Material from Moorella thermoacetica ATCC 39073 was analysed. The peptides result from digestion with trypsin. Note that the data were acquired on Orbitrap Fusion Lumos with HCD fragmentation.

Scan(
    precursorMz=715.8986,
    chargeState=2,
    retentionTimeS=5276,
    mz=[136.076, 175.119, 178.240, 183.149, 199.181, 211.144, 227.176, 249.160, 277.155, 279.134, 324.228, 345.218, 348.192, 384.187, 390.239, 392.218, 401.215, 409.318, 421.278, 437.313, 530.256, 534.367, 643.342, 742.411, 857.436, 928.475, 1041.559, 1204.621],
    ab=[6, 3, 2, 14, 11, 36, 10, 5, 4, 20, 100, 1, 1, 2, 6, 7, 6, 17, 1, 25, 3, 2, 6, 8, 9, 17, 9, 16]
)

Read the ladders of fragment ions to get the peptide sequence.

The precursor ion (m/z 715.8986, charge 2+) has a neutral mass of 1429.783 Da.

y series from the C-terminal end, starting value H2O + H+ (19.018):
y1 175.119: +156.101 = R
y3 401.215: +226.096 = a gap, perhaps E + P
y4 530.256: +129.041 = E
y5 643.342: +113.086 = L/I
y6 742.411: +99.069 = V
y7 857.436: +115.025 = D
y8 928.475: +71.039 = A
y9 1041.559: +113.084 = L/I
y10 1204.621: +163.062 = Y
From the end of the y ladder to the whole peptide (MH+): 226.17 = a mass that would fit L/I + L/I

We read the b series from the N-terminus, starting from a proton (1.007):
b2 227.176: +226.169 = a mass that would fit L/I + L/I
b3 390.239: +163.063 = Y

Partial sequence: <gap 226.169>YLADVLE<gap 226.096>R. L is written for L/I.

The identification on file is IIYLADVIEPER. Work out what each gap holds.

226.169 = II (calculated 226.168)
226.096 = PE (calculated 226.095)
Total: 1429.782 Da calculated, 1429.783 Da from the precursor.

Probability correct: 0.99
What each peak is: Imm-Y at 136.076, y1 at 175.119, a2 at 199.181, b2 at 227.176, int YLA at 348.192, y3-NH3 at 384.187, b3 at 390.239, y3 at 401.215, y4 at 530.256, y5 at 643.342, y6 at 742.411, y7 at 857.436, y8 at 928.475, y9 at 1041.559, y10 at 1204.621